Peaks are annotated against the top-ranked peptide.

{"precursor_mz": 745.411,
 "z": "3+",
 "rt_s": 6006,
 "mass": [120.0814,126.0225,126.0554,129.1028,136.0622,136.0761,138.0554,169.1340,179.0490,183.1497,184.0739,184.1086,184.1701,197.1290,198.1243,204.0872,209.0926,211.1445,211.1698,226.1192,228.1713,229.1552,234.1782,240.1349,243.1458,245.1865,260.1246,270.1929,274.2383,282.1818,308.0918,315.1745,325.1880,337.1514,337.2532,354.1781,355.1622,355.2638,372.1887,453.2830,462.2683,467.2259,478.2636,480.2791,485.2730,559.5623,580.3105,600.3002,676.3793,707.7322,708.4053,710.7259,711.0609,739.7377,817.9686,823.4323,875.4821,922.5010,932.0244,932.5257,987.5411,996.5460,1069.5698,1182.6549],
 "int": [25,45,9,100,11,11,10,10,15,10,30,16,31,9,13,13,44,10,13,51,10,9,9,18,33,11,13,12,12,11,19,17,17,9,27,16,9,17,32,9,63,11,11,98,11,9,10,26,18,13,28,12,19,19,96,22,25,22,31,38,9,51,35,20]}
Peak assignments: {"imm F": 120.0814, "imm Y": 136.0761, "b2-NH3": 226.1192, "b2": 243.1458, "internal PVQ": 325.1880, "b3-H2O": 354.1781, "b3-NH3": 355.1622, "b3": 372.1887, "internal PVQK": 453.2830, "y3": 467.2259, "b4": 485.2730, "y4": 580.3105, "b5": 600.3002, "y5": 708.4053, "parent-NH3 3+": 739.7377, "y13 2+": 817.9686, "y6": 823.4323, "y14 2+": 875.4821, "y7": 922.5010, "y15 2+": 932.0244, "y15 2+ iso1": 932.5257, "y16-H2O 2+": 987.5411, "y16 2+": 996.5460, "y8": 1069.5698, "y9": 1182.6549}
Match: NKELDPVQKLFVDKIREY
How sure: confident, 99%
Elemental formula: C102H164N26O30
Calculated mass: 2233.2107 Da
Matched intensity: 44%
Cleavages seen: 11 of 17
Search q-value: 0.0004

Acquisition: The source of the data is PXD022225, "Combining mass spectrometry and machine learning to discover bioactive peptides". The specimen is from Mus musculus. The peptides were not produced by a protease digestion step. Fragmentation was carried out by HCD.